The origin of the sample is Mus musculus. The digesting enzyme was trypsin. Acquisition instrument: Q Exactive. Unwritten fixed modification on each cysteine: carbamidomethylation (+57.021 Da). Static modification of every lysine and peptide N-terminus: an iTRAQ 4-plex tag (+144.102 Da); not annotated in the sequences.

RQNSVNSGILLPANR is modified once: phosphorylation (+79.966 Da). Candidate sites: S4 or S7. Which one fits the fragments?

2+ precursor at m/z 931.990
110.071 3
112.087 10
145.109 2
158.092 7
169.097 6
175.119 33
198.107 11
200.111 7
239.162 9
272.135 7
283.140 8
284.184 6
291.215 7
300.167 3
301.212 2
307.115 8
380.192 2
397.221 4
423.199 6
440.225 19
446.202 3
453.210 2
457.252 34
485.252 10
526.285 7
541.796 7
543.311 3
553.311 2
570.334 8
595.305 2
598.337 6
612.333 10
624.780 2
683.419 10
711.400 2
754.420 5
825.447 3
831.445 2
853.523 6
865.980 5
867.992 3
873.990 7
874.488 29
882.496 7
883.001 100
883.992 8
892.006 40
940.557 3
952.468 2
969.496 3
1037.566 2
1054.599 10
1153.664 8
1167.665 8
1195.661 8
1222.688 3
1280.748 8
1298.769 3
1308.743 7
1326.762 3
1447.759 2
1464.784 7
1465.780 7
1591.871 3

The modification lies on S4, hence RQNS(+79.97)VNSGILLPANR. y9 at 940.557, y10 at 1054.599 and y11 at 1153.664 can be explained by S4 but not by S7.

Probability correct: 99%
Peak identities: precursor-H3PO4++ = 883.00, y4 = 457.25, y1 = 175.12, y4-NH3 = 440.23, b4-H3PO4 = 612.33, immonium R-NH3 = 112.09, b8-H3PO4++ = 485.25, y6 = 683.42, y10 = 1054.60, y5 = 570.33, int. PAN = 283.14, y11 = 1153.66, b10-H3PO4 = 1195.66, y14-H3PO4 iso1 = 1465.78, y14-H3PO4 = 1464.78, y2-NH3 = 272.14, b3-NH3 = 526.29, b9-H3PO4++ = 541.80, b11-H3PO4 = 1308.74, y1-NH3 = 158.09, y8 = 853.52, int. PA = 169.10, b10-H3PO4++ = 598.34, y9 = 940.56, y12-H3PO4 = 1222.69, b6-H3PO4 = 825.45, b8-H3PO4 = 969.50, b3 = 543.31, b1 = 301.21, y10-NH3 = 1037.57, intact tag = 145.11, y5-NH3 = 553.31, b5-H3PO4 = 711.40